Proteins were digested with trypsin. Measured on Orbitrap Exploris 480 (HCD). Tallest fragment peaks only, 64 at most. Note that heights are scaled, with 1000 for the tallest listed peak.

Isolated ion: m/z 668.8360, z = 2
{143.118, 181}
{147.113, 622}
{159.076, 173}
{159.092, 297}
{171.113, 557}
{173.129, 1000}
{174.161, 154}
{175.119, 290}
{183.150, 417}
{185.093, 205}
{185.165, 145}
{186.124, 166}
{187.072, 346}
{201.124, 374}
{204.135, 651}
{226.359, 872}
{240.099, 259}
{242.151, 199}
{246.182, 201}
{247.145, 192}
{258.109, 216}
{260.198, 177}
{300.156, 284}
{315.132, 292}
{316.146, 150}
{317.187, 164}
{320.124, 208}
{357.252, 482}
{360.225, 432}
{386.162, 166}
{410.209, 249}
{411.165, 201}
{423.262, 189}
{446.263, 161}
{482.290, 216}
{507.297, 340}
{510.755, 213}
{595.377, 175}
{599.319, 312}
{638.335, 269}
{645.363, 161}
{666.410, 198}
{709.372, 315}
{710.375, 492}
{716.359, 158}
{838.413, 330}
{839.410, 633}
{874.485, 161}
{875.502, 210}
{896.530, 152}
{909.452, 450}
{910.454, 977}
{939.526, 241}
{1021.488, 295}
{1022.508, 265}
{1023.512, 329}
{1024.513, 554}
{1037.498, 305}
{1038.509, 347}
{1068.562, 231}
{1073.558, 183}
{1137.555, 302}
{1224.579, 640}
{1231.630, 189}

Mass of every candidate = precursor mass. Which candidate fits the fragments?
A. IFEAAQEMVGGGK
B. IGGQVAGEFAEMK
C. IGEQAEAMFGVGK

The answer is C. Matched b and y fragment ions: 2 for A, 2 for B and 10 for C.

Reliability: firm
Fragment annotation: 147.113 [y1], 204.135 [y2], 360.225 [y4], 507.297 [y5], 638.335 [y6], 709.372 [y7], 838.413 [y8], 909.452 [y9], 171.113 [b2], 300.156 [b3], 186.124 [y2-H2O], 143.118 [a2], 315.132 [internal GEQ]